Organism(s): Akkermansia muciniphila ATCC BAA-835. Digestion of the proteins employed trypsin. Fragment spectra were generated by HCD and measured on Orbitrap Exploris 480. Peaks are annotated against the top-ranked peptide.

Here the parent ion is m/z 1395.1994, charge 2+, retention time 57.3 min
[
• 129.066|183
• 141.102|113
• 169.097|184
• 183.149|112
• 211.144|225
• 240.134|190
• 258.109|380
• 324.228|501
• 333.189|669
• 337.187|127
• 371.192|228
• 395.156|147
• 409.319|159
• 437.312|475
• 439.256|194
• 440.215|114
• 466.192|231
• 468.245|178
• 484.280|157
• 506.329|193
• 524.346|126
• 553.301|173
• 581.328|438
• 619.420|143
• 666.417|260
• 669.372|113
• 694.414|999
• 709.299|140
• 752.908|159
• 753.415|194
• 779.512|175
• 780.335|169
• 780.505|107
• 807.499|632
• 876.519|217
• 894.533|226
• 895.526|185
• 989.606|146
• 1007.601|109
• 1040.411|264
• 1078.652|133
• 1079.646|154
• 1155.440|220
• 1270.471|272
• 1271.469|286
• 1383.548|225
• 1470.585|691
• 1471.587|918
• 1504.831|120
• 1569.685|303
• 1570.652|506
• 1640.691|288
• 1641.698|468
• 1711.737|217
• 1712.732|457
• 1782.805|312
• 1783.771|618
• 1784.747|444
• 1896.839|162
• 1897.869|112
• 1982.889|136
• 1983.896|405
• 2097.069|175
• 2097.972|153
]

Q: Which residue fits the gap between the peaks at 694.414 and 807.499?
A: Between the peaks lies a gap of 113.085, matching leucine or isoleucine (L/I), for which the residue mass is 113.084.

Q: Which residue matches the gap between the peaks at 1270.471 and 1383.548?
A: The gap equals 113.077 and corresponds to leucine or isoleucine (L/I), which has a residue mass of 113.084.

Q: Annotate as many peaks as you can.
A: 333.189: y_3+, 709.299: y_7+, 780.335: y_8+, 1040.411: y_10+, 1155.440: y_11+, 1270.471: y_12+, 1383.548: y_13+, 1470.585: y_14+, 1640.691: y_16+, 1711.737: y_17+, 1982.889: y_20+, 129.066: b_2+, 258.109: b_3+, 371.192: b_4+, 468.245: b_5+, 581.328: b_6+, 694.414: b_7+, 807.499: b_8+, 894.533: b_9+, 1078.652: b_11+, 876.519: b_9-H2O+, 989.606: b_10-H2O+, 666.417: a_7+, 183.149: int LP-CO, 211.144: int LP, 324.228: int LPL, 437.312: int LPLL, 524.346: int PLLIS, 1079.646: b_11+ isotope, 1271.469: y_12+ isotope, 1471.587: y_14+ isotope, 1641.698: y_16+ isotope

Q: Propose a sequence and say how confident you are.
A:
  GAELPLLISIAAAVSLDDMEACASDGTR, probable, 90%

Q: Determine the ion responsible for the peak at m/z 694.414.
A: At m/z 694.414: b_7+, corresponding to the first 7 residues (GAELPLL), charge 1+.

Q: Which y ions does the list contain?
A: y3, y7, y8, y10, y11, y12, y13, y14, y16, y17 and y20.